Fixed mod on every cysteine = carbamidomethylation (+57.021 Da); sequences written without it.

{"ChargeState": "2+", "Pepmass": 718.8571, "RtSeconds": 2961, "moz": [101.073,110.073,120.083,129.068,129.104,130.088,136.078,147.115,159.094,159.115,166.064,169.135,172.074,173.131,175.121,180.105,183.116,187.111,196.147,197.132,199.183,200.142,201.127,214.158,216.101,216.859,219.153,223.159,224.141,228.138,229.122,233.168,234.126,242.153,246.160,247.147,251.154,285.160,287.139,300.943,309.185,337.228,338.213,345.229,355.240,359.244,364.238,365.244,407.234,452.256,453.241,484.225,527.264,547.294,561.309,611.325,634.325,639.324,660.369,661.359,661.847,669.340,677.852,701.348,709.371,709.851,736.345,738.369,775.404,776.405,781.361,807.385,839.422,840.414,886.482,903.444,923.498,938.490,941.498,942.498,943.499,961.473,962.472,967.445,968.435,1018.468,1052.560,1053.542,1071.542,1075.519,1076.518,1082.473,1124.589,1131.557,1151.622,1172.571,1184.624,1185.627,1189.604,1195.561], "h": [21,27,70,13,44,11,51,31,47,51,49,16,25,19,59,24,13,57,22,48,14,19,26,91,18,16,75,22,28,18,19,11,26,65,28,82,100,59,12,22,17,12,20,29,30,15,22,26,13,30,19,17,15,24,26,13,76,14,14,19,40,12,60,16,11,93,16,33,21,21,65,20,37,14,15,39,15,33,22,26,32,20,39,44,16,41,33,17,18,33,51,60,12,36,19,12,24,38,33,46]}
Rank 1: QLLDWM[+15.9949]SSDVAR, probability 99%
Modifications: oxidation on M6
Chemical formula: C61H97N17O21S
Calculated monoisotopic mass: 1435.6766 Da
Error: +16.1 ppm
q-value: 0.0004
Source protein: Dihydroorotase (pyrC, A0A1D2LDK1)
Position in protein: 352-363
Species: Brochothrix thermosphacta
Observed mass: 1435.700 Da
Explained peaks:
  101.073 a1
  159.094 Imm-W
  175.121 y1
  214.158 a2
  224.141 b2-H2O
  242.153 b2
  246.160 y2
  337.228 b3-H2O
  338.213 b3-NH3
  345.229 y3
  355.240 b3
  452.256 b4-H2O
  453.241 b4-NH3
  484.225 y8²⁺
  547.294 y5
  634.325 y6
  639.324 b5-NH3
  709.851 parent-H2O²⁺
  781.361 y7
  903.444 y8-CH4SO
  967.445 y8
  1018.468 y9-CH4SO
  1082.473 y9
  1131.557 y10-CH4SO
  1195.561 y10
Probably co-isolated: VFLNGEDVSDAIR [z=2] - b2 247.147, y3 359.244, y5 561.309, y7 775.404, b9 961.473, y10 1075.519

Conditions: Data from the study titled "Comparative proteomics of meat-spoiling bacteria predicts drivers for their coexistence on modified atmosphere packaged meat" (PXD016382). The sample: material: bacterial cells; medium: meat simulation medium; time: exponential growth phase. Cleavage enzyme: trypsin. For these measurements the instrument was Q Exactive HF-X and fragmentation was done by HCD.